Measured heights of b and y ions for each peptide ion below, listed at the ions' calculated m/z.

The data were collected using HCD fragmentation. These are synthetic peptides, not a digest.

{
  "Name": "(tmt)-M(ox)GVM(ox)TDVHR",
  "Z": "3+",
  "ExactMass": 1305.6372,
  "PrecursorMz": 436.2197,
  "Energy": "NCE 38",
  "mz": [156.593, 175.119, 206.127, 263.640, 312.178, 314.164, 377.206, 411.246, 434.227, 526.273, 533.295, 627.321, 680.331, 774.356],
  "intensity": [12, 73, 11, 4, 51, 3, 36, 97, 100, 62, 73, 53, 4, 6],
  "assignment": ["y2^2", "y1", "y3^2", "y4^2", "y2", "y5^2", "b1", "y3", "b2", "y4", "b3", "y5", "b4", "y6"]
}

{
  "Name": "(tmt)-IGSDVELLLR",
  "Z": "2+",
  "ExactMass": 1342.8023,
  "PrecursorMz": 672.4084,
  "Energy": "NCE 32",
  "mz": [175.119, 288.203, 343.254, 400.276, 401.287, 472.774, 487.308, 514.371, 602.335, 643.414, 701.403, 742.482, 830.446, 857.509, 943.530, 944.541, 1001.563, 1056.614, 1169.698],
  "intensity": [93, 7, 56, 11, 6, 7, 6, 53, 100, 6, 16, 86, 89, 6, 56, 34, 71, 49, 32],
  "assignment": ["y1", "y2", "b1", "b2", "y3", "y8^2", "b3", "y4", "b4", "y5", "b5", "y6", "b6", "y7", "b7", "y8", "y9", "b8", "b9"]
}

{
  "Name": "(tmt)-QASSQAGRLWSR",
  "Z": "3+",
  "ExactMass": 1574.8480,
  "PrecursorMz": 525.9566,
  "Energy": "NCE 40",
  "mz": [175.119, 262.151, 358.229, 387.722, 423.241, 429.266, 448.230, 487.270, 508.278, 516.298, 530.786, 561.314, 564.820, 574.302, 603.330, 609.821, 657.859, 701.375, 731.389, 774.437, 802.426, 845.474, 859.447, 973.533, 1147.597, 1218.634],
  "intensity": [100, 24, 68, 5, 5, 63, 39, 7, 39, 71, 7, 54, 10, 12, 51, 41, 10, 41, 29, 5, 10, 5, 10, 5, 5, 7],
  "assignment": ["y1", "y2", "b1", "y6^2", "y7^2", "b2", "y3", "y8^2", "b8^2", "b3", "y9^2", "y4", "b9^2", "y10^2", "b4", "y11^2", "b10^2", "b11^2", "b5", "y6", "b6", "y7", "b7", "y8", "y10", "y11"]
}

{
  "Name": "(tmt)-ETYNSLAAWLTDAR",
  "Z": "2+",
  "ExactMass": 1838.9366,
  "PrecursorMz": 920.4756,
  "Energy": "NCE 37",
  "mz": [175.119, 246.156, 359.213, 361.183, 460.260, 462.231, 575.315, 623.324, 737.367, 761.394, 824.399, 832.431, 903.468, 937.483, 1008.520, 1016.552, 1079.557, 1103.584, 1217.627, 1265.636, 1378.720, 1380.691, 1479.768, 1481.738, 1594.795, 1665.832],
  "intensity": [39, 100, 28, 4, 18, 5, 6, 10, 17, 7, 23, 8, 11, 17, 26, 6, 31, 8, 9, 6, 2, 7, 2, 14, 5, 5],
  "assignment": ["y1", "y2", "b1", "y3", "b2", "y4", "y5", "b3", "b4", "y6", "b5", "y7", "y8", "b6", "b7", "y9", "b8", "y10", "y11", "b9", "b10", "y12", "b11", "y13", "b12", "b13"]
}

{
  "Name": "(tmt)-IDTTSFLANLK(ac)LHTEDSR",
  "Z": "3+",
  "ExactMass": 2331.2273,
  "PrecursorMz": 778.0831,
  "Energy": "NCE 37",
  "mz": [175.119, 262.151, 372.667, 458.281, 607.268, 744.327, 747.409, 857.411, 894.477, 1007.561, 1027.517, 1078.598, 1140.601, 1192.641, 1254.644, 1305.725],
  "intensity": [16, 100, 20, 13, 27, 53, 46, 52, 63, 26, 35, 22, 16, 23, 15, 13],
  "assignment": ["y1", "y2", "y6^2", "b2", "y5", "y6", "b5", "y7", "b6", "b7", "y8", "b8", "y9", "b9", "y10", "b10"]
}

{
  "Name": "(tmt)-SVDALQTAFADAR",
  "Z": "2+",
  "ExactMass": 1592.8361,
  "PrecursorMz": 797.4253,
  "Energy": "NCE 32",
  "mz": [175.119, 246.156, 317.202, 361.183, 416.271, 432.220, 531.298, 579.289, 602.335, 650.326, 715.419, 751.373, 843.477, 879.432, 944.525, 992.516, 1015.562, 1063.553, 1162.631, 1178.580, 1233.668, 1277.648, 1348.695, 1419.732],
  "intensity": [11, 100, 12, 3, 8, 2, 44, 3, 14, 3, 16, 4, 13, 7, 7, 6, 10, 28, 6, 10, 4, 7, 37, 5],
  "assignment": ["y1", "y2", "b1", "y3", "b2", "y4", "b3", "y5", "b4", "y6", "b5", "y7", "b6", "y8", "b7", "y9", "b8", "y10", "b9", "y11", "b10", "y12", "b11", "b12"]
}

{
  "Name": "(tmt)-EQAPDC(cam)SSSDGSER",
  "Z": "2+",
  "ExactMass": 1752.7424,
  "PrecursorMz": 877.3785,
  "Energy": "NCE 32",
  "mz": [175.119, 304.162, 359.213, 448.215, 487.271, 558.308, 598.728, 650.274, 737.306, 770.388, 824.338, 930.419, 984.369, 1017.451, 1099.396, 1104.483, 1191.515, 1196.448, 1267.486, 1306.542, 1363.563, 1395.544, 1450.595, 1579.638],
  "intensity": [22, 2, 27, 100, 35, 53, 4, 3, 3, 41, 4, 5, 49, 6, 5, 5, 3, 44, 15, 53, 3, 13, 2, 8],
  "assignment": ["y1", "y2", "b1", "y4", "b2", "b3", "y11^2", "y6", "y7", "b5", "y8", "b6", "y9", "b7", "y10", "b8", "b9", "y11", "y12", "b10", "b11", "y13", "b12", "b13"]
}

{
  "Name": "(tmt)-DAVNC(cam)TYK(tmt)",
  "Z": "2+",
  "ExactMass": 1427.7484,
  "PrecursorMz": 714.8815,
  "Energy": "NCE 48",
  "mz": [345.197, 376.276, 416.234, 515.303, 539.339, 629.346, 640.387, 789.376, 800.417, 890.424, 914.460, 1084.566],
  "intensity": [100, 32, 69, 25, 18, 18, 9, 5, 3, 2, 4, 2],
  "assignment": ["b1", "y1", "b2", "b3", "y2", "b4", "y3", "b5", "y4", "b6", "y5", "y7"]
}

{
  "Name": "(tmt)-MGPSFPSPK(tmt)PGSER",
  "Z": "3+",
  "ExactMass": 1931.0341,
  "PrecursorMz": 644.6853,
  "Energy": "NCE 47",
  "mz": [175.119, 304.162, 361.211, 391.194, 418.232, 448.215, 500.293, 515.285, 543.809, 545.268, 592.335, 602.317, 665.869, 694.394, 749.385, 786.423, 933.470, 999.578, 1086.610, 1183.663],
  "intensity": [92, 13, 85, 6, 100, 10, 18, 9, 6, 88, 15, 84, 4, 4, 44, 3, 8, 21, 8, 32],
  "assignment": ["y1", "y2", "b1", "y3", "b2", "y4", "y7^2", "b3", "y8^2", "y5", "y9^2", "b4", "y10^2", "b9^2", "b5", "y13^2", "b7", "y7", "y8", "y9"]
}

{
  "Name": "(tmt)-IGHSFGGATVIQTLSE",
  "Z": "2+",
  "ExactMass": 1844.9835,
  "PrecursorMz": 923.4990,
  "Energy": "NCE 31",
  "mz": [148.060, 235.092, 343.254, 348.177, 400.276, 449.224, 478.761, 529.285, 537.335, 577.283, 578.819, 624.367, 635.361, 690.367, 699.391, 749.914, 771.435, 806.456, 828.457, 849.972, 885.478, 956.515, 1057.563, 1156.631, 1269.715, 1397.774],
  "intensity": [4, 24, 4, 4, 2, 5, 27, 83, 11, 6, 100, 7, 68, 6, 43, 24, 7, 2, 4, 2, 4, 10, 13, 29, 23, 5],
  "assignment": ["y1", "y2", "b1", "y3", "b2", "y4", "b8^2", "b9^2", "b3", "y5", "b10^2", "b4", "b11^2", "y6", "b12^2", "b13^2", "b5", "b14^2", "b6", "b15^2", "b7", "b8", "b9", "b10", "b11", "b12"]
}

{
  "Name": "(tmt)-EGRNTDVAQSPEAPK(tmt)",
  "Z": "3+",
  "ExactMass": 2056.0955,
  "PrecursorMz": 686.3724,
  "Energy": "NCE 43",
  "mz": [237.168, 286.671, 343.693, 359.213, 376.276, 385.734, 394.217, 416.234, 451.730, 473.328, 501.264, 536.783, 544.366, 572.335, 600.812, 644.328, 673.408, 686.370, 692.855, 743.391, 757.376, 770.461, 787.426, 792.894, 849.952, 857.493, 902.453, 1001.521, 1072.558, 1200.617, 1287.649, 1513.744],
  "intensity": [6, 4, 2, 5, 28, 3, 2, 4, 78, 100, 12, 16, 26, 2, 19, 7, 10, 8, 2, 5, 7, 21, 1, 2, 1, 5, 15, 3, 6, 3, 1, 1],
  "assignment": ["y2^2", "b3^2", "b4^2", "b1", "y1", "y5^2", "b5^2", "b2", "b6^2", "y2", "b7^2", "b8^2", "y3", "b3", "b9^2", "b10^2", "y4", "y11^2", "b11^2", "y12^2", "b12^2", "y5", "b5", "b13^2", "y14^2", "y6", "b6", "b7", "b8", "b9", "b10", "b12"]
}

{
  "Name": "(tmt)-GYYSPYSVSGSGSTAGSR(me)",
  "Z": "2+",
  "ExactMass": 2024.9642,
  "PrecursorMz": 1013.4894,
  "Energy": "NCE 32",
  "mz": [189.135, 287.192, 333.188, 404.225, 450.255, 505.273, 592.305, 613.318, 649.326, 700.350, 707.334, 736.358, 793.380, 880.412, 960.466, 979.480, 1047.499, 1066.512, 1146.567, 1229.576, 1233.599, 1290.620, 1326.628, 1377.652, 1413.661, 1434.674, 1521.706, 1576.724, 1739.787, 1837.844],
  "intensity": [22, 26, 5, 7, 54, 3, 4, 63, 7, 100, 3, 6, 16, 39, 23, 17, 28, 23, 21, 8, 14, 7, 84, 6, 39, 4, 5, 26, 6, 5],
  "assignment": ["y1", "b1", "y3", "y4", "b2", "y5", "y6", "b3", "y7", "b4", "y15^2", "y8", "y9", "y10", "b6", "y11", "b7", "y12", "b8", "y13", "b9", "b10", "y14", "b11", "y15", "b12", "b13", "y16", "y17", "b17"]
}

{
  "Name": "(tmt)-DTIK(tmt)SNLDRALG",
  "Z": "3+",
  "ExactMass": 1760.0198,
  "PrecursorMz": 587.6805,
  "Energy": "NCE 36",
  "mz": [189.123, 260.160, 345.197, 416.262, 446.245, 458.797, 502.313, 559.329, 601.856, 615.877, 644.373, 658.398, 673.390, 708.922, 758.416, 845.448],
  "intensity": [12, 5, 33, 75, 17, 31, 23, 50, 21, 32, 6, 16, 100, 58, 10, 15],
  "assignment": ["y2", "y3", "b1", "y4", "b2", "b4^2", "b5^2", "b3", "y9^2", "b7^2", "y6", "y10^2", "b8^2", "y11^2", "y7", "y8"]
}

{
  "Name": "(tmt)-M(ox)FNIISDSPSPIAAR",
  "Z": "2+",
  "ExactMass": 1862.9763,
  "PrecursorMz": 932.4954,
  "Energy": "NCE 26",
  "mz": [175.119, 377.206, 711.415, 751.401, 798.447, 864.485, 1000.506, 1066.544, 1113.590],
  "intensity": [8, 17, 8, 8, 100, 17, 17, 42, 17],
  "assignment": ["y1", "b1", "y7", "b4", "y8", "b5", "y10", "b7", "y11"]
}